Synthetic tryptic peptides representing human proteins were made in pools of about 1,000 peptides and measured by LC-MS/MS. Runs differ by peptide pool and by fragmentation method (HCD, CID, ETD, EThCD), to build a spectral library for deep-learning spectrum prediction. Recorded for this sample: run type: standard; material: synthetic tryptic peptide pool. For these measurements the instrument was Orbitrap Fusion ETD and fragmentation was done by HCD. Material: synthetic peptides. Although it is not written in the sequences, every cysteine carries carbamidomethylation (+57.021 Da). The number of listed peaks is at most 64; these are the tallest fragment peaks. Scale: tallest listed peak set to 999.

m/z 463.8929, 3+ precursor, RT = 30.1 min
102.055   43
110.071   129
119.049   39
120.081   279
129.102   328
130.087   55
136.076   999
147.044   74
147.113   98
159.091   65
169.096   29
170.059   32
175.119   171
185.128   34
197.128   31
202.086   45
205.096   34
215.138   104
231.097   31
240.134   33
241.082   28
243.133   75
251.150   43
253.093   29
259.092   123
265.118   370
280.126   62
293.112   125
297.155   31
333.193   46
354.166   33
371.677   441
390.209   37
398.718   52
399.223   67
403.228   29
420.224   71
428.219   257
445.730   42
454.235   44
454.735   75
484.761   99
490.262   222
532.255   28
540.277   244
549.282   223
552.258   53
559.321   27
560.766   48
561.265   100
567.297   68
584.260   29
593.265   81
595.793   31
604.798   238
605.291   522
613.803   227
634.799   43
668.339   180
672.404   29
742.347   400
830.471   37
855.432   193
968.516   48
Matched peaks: 102.055 [immonium E], 110.071 [immonium H], 136.076 [immonium Y], 175.119 [y1], 215.138 [internal-EI-CO], 231.097 [internal-EE-CO], 241.082 [internal-EE-H2O], 243.133 [internal-EI], 251.150 [internal-LH], 253.093 [internal-HD], 259.092 [internal-EE], 265.118 [a2], 293.112 [b2], 371.677 [y6^2], 403.228 [y3], 428.219 [y7^2], 484.761 [y8^2], 490.262 [y4], 540.277 [y9-H2O^2], 549.282 [y9^2], 604.798 [y10-H2O^2], 605.291 [y5], 613.803 [y10^2], 742.347 [y6], 855.432 [y7], 968.516 [y8]
Top candidate: YEEILHDSLDR
Certainty: near certain
Mods: none | Elemental formula: C60H92N16O22 | Theoretical neutral mass: 1388.6572 Da | Matched intensity: 68% | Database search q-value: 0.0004 | Measured neutral mass: 1388.657 Da